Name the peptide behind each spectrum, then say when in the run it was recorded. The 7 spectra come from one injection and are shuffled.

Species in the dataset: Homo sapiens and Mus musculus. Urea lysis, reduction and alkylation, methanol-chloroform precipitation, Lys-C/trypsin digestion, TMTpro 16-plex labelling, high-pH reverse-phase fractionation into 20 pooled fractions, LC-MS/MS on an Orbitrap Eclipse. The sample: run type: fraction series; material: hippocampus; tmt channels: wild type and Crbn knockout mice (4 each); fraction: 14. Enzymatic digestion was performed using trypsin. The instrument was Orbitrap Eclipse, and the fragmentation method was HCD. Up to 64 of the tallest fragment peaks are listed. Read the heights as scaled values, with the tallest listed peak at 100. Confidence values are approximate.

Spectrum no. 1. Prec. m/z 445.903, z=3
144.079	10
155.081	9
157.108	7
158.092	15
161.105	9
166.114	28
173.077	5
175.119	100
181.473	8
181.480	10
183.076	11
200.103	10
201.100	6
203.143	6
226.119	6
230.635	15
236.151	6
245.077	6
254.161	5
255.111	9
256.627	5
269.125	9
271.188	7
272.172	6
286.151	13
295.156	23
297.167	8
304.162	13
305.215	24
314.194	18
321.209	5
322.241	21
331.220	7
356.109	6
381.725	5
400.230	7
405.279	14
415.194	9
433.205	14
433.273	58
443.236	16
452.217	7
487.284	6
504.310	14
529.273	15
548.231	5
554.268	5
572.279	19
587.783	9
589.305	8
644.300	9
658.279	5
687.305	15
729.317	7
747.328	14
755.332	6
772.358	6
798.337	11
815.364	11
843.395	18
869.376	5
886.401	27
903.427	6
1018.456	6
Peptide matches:
1) (tmtpro)-QAQDEERR [99%]
Ions assigned: 157.108 y1-H2O+; 158.092 y1-NH3+; 166.114 y2++; 175.119 y1+; 200.103 AQ internal; 230.635 y3++; 245.077 DE internal; 286.151 y4-H2O++; 295.156 y4++; 305.215 cleaved tag; 314.194 y2-NH3+; 331.220 y2+; 405.279 a1+; 415.194 EER internal; 433.273 b1+; 443.236 y3-NH3+; 452.217 y7++; 487.284 b2-NH3+; 504.310 b2+; 572.279 y4-NH3+; 589.305 y4+; 687.305 y5-NH3+; 815.364 y6-NH3+; 886.401 y7-NH3+; 903.427 y7+
tR = 29.1 min

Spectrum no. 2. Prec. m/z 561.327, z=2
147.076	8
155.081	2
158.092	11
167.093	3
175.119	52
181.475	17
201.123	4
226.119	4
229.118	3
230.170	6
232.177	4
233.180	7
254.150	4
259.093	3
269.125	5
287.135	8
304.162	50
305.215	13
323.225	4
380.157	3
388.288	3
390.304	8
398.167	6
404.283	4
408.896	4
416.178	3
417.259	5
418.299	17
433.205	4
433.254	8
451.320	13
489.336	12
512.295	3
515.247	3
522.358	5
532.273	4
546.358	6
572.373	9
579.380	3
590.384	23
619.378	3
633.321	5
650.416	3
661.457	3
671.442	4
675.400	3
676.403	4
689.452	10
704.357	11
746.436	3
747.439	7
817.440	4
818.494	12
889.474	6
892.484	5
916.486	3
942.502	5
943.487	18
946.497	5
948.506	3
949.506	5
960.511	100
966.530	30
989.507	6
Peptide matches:
1) (tmtpro)-LATVEER [99%]
Ions assigned: 158.092 y1-NH3+; 175.119 y1+; 201.123 TV internal; 229.118 VE internal; 259.093 EE internal; 287.135 y2-NH3+; 304.162 y2+; 305.215 cleaved tag; 390.304 a1+; 416.178 y3-NH3+; 418.299 b1+; 433.205 y3+; 489.336 b2+; 515.247 y4-NH3+; 532.273 y4+; 572.373 b3-H2O+; 590.384 b3+; 633.321 y5+; 661.457 a4+; 671.442 b4-H2O+; 689.452 b4+; 704.357 y6+; 818.494 b5+
tR = 70.0 min

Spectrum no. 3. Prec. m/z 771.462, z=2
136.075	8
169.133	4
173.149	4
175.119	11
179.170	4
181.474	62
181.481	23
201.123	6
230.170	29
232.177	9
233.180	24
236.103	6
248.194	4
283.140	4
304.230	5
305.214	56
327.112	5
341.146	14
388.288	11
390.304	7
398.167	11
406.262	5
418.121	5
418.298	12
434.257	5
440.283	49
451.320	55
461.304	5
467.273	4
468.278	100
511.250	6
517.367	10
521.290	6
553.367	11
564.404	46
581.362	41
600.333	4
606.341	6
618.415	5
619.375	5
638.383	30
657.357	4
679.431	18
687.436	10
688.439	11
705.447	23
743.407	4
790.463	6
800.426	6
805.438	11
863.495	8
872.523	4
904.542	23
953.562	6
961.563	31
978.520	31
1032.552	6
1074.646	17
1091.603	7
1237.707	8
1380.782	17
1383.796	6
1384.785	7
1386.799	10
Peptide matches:
1) (tmtpro)-YLGPQDLK(tmtpro) [99%]
Ions assigned: 136.075 imm(Y); 283.140 GPQ internal; 305.214 cleaved tag; 341.146 PQD internal; 398.167 GPQD internal; 440.283 a1+; 451.320 y1+; 468.278 b1+; 553.367 a2+; 564.404 y2+; 581.362 b2+; 638.383 b3+; 679.431 y3+; 790.463 y4-NH3+; 863.495 b5+; 904.542 y5+; 961.563 y6+; 978.520 b6+; 1074.646 y7+; 1091.603 b7+
tR = 105.7 min

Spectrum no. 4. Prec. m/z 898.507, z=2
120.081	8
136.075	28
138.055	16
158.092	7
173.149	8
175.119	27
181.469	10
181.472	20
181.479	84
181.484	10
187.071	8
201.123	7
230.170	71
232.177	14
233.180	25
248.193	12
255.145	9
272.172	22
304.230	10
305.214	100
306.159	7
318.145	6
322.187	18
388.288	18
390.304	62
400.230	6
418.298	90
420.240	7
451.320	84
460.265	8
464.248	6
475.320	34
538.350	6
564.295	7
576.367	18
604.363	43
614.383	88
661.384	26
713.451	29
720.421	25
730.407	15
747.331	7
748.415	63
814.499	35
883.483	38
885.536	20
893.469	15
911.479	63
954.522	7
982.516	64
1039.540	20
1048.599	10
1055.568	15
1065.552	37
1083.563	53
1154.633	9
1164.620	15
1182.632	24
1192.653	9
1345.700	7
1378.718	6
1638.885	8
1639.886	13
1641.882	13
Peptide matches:
1) (tmtpro)-LGEGSYATVYK(tmtpro) [99%]
Ions assigned: 136.075 imm(Y); 187.071 GE internal; 201.123 TV internal; 305.214 cleaved tag; 390.304 a1+; 418.298 b1+; 451.320 y1+; 475.320 b2+; 576.367 a3+; 604.363 b3+; 614.383 y2+; 661.384 b4+; 713.451 y3+; 720.421 a5+; 730.407 b5-H2O+; 748.415 b5+; 814.499 y4+; 883.483 a6+; 885.536 y5+; 893.469 b6-H2O+; 911.479 b6+; 954.522 a7+; 982.516 b7+; 1048.599 y6+; 1055.568 a8+; 1065.552 b8-H2O+; 1083.563 b8+; 1154.633 a9+; 1164.620 b9-H2O+; 1182.632 b9+; 1192.653 y8+; 1345.700 b10+; 1378.718 y10+
tR = 101.4 min

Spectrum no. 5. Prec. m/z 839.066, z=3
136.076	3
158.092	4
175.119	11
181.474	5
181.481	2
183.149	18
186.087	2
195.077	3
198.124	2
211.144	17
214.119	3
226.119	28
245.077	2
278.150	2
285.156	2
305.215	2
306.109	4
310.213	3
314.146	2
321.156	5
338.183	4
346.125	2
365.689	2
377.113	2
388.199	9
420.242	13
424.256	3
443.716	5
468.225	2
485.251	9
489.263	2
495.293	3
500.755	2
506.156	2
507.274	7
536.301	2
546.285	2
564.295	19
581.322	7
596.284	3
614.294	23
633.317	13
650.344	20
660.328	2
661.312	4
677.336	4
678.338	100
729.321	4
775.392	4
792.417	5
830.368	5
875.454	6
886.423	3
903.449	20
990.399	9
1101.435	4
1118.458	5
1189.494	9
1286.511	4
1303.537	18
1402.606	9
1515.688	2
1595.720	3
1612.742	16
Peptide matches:
1) (tmtpro)-DSGNPQPLVNAQC(cam)TDEFYR [99%]
Ions assigned: 136.076 imm(Y); 158.092 y1-NH3+; 175.119 y1+; 183.149 PL-CO internal; 186.087 NA internal; 198.124 PQ-CO internal; 211.144 PL internal; 214.119 VN internal; 226.119 PQ internal; 245.077 DE internal; 285.156 VNA internal; 305.215 cleaved tag; 310.213 PLV internal; 314.146 NAQ internal; 321.156 y2-NH3+; 338.183 y2+; 346.125 TDE internal; 377.113 C(cam)TD internal; 420.242 b1+; 424.256 PLVN internal; 468.225 y3-NH3+; 485.251 y3+; 489.263 b2-H2O+; 495.293 PLVNA internal; 506.156 C(cam)TDE internal; 507.274 b2+; 536.301 a3+; 546.285 b3-H2O+; 564.295 b3+; 596.284 y4-H2O+; 614.294 y4+; 650.344 a4+; 660.328 b4-H2O+; 661.312 b4-NH3+; 678.338 b4+; 729.321 y5+; 775.392 b5+; 830.368 y6+; 875.454 a6+; 886.423 b6-NH3+; 903.449 b6+; 990.399 y7+; 1101.435 y8-NH3+; 1118.458 y8+; 1189.494 y9+; 1286.511 y10-NH3+; 1303.537 y10+; 1402.606 y11+; 1515.688 y12+; 1595.720 y13-NH3+; 1612.742 y13+
tR = 100.0 min

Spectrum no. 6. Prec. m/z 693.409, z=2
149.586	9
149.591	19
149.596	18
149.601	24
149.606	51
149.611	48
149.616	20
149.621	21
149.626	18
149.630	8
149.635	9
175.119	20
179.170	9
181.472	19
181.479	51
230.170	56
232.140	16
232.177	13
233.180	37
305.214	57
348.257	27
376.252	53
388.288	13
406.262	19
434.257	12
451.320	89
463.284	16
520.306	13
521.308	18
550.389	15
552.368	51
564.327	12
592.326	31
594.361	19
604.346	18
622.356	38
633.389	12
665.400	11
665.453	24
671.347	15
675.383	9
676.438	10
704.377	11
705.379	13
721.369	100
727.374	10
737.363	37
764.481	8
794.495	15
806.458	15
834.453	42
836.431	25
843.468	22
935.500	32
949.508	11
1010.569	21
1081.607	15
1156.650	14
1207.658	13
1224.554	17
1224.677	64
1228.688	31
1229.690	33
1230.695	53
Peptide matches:
1) (tmtpro)-ASEEITK(tmtpro) [99%]
Ions assigned: 305.214 cleaved tag; 348.257 a1+; 376.252 b1+; 451.320 y1+; 463.284 b2+; 552.368 y2+; 564.327 a3+; 592.326 b3+; 665.453 y3+; 721.369 b4+; 794.495 y4+; 806.458 a5+; 834.453 b5+; 935.500 b6+; 1010.569 y6+
tR = 71.8 min

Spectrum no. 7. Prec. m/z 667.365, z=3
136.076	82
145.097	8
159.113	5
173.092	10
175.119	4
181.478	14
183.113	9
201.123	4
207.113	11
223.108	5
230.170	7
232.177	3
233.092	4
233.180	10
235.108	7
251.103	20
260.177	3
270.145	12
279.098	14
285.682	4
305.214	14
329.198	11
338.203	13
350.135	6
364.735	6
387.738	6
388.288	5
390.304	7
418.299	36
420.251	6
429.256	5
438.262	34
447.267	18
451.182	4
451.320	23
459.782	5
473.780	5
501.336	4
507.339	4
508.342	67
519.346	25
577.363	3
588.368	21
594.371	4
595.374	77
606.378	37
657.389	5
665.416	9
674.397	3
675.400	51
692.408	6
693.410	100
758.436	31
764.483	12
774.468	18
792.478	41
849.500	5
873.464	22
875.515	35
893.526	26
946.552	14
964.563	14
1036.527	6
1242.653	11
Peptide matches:
1) (tmtpro)-LTSSVTAYDYSGK(tmtpro) [99%]
Ions assigned: 136.076 imm(Y); 145.097 TA-CO internal; 173.092 TA internal; 183.113 VT-H2O internal; 201.123 VT internal; 207.113 AY-CO internal; 223.108 YS-CO internal; 233.092 YS-H2O internal; 235.108 AY internal; 251.103 YS internal; 279.098 YD internal; 305.214 cleaved tag; 350.135 AYD internal; 390.304 a1+; 418.299 b1+; 451.182 TAYD internal; 451.320 y1+; 501.336 b2-H2O+; 508.342 y2+; 519.346 b2+; 577.363 y3-H2O+; 588.368 b3-H2O+; 595.374 y3+; 606.378 b3+; 665.416 a4+; 675.400 b4-H2O+; 693.410 b4+; 758.436 y4+; 764.483 a5+; 774.468 b5-H2O+; 792.478 b5+; 873.464 y5+; 875.515 b6-H2O+; 893.526 b6+; 946.552 b7-H2O+; 964.563 b7+; 1036.527 y6+; 1242.653 b9+
tR = 102.5 min